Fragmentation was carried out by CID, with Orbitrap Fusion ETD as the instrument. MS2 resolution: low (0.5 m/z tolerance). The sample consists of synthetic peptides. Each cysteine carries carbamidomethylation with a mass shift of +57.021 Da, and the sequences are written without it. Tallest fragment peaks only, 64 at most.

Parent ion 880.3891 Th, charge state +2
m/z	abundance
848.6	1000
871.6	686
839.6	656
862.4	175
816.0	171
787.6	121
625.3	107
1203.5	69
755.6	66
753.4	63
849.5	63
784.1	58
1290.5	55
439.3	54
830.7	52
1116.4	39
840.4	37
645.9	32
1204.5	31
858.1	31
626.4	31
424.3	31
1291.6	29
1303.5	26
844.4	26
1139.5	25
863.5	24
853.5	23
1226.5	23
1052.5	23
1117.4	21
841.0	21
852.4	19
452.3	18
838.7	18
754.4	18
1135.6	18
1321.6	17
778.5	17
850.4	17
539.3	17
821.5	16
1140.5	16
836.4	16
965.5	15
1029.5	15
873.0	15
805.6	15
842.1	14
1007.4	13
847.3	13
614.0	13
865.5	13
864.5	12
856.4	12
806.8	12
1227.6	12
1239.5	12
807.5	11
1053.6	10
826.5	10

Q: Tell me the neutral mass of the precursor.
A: That works out to 1758.764 Da: (m/z − 1.00728) × 2.

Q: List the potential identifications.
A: EGPWSSSM(ox)EKWYTR
ID confidence: very strong, 99%
Other contenders: none

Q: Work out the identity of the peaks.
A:
439.3  y(3)
625.3  y(4)
645.9  y(10)(2+)
753.4  y(5)
754.4  y(5) 13C
787.6  y(12)(2+)
816.0  y(13)(2+)
871.6  parent-18(2+)
1116.4  y(8)
1203.5  y(9)
1204.5  y(9) 13C
1290.5  y(10)
1291.6  y(10) 13C
1303.5  b(11)-18

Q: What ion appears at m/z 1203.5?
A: The ion at m/z 1203.5 is y(9), corresponding to the last 9 residues (SSMEKWYTR), charge 1+.

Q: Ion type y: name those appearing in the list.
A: y3, y4, y5, y8, y9, y10, y12 and y13.